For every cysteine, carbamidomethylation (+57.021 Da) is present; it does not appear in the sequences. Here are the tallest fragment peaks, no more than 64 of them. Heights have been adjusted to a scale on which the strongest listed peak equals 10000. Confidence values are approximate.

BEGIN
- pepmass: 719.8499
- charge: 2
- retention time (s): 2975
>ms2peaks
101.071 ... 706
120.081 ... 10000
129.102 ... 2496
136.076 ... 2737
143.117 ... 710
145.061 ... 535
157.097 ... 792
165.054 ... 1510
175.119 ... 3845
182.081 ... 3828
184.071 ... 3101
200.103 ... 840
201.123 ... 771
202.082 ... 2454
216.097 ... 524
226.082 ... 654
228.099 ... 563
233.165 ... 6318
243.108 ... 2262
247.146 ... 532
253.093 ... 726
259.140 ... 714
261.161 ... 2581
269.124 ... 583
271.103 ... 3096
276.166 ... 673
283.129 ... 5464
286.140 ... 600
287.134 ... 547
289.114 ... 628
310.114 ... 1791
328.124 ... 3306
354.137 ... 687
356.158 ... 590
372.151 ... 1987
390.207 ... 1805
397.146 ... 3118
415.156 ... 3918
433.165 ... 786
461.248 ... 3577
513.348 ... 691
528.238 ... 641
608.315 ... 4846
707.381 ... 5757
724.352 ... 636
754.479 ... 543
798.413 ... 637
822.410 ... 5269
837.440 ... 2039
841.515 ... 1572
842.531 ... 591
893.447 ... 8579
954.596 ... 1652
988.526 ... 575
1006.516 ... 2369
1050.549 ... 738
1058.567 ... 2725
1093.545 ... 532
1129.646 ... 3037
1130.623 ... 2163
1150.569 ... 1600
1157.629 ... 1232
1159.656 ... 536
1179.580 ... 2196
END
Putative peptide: (+43.01)-GTSGSLADVFANTR
Estimated confidence: 0.99
Mods: carbamylation on the N-terminus; Formula: C59H95N19O23; Share of listed intensity explained: 54%; Bonds covered: 11 of 13; Source protein: Disco-interacting protein 2 homolog B (DIP2B, Q9P265); Location: 199-212; Species: Homo sapiens; Residues the ladder does not order: G1-T2, G4-S5
Peak labels: 175.119 = y(1) | 276.166 = y(2) | 390.207 = y(3) | 461.248 = y(4) | 608.315 = y(5) | 707.381 = y(6) | 822.410 = y(7) | 893.447 = y(8) | 1006.516 = y(9) | 1150.569 = y(11) | 202.082 = b(2) | 289.114 = b(3) | 433.165 = b(5) | 259.140 = y(2)-NH3 | 988.526 = y(9)-H2O | 184.071 = b(2)-H2O | 271.103 = b(3)-H2O | 328.124 = b(4)-H2O | 415.156 = b(5)-H2O | 528.238 = b(6)-H2O | 145.061 = int SG | 201.123 = int SL | 216.097 = int NT | 247.146 = int VF | 269.124 = int ANT-H2O | 286.140 = int ADV | 287.134 = int ANT | 120.081 = imm. F

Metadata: The sample was sourced from Homo sapiens. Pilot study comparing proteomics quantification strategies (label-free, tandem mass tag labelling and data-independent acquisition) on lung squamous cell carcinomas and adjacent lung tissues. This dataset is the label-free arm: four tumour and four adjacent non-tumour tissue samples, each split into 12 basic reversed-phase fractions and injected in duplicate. Recorded for this sample: material: lung tissue; clinical group: lung squamous cell carcinoma tumor; method: label-free LC-MS/MS, Q Exactive, basic reversed-phase fractionation; fraction: bRPLC fraction 10. The protein sample was treated with trypsin for digestion. Fragmented using HCD.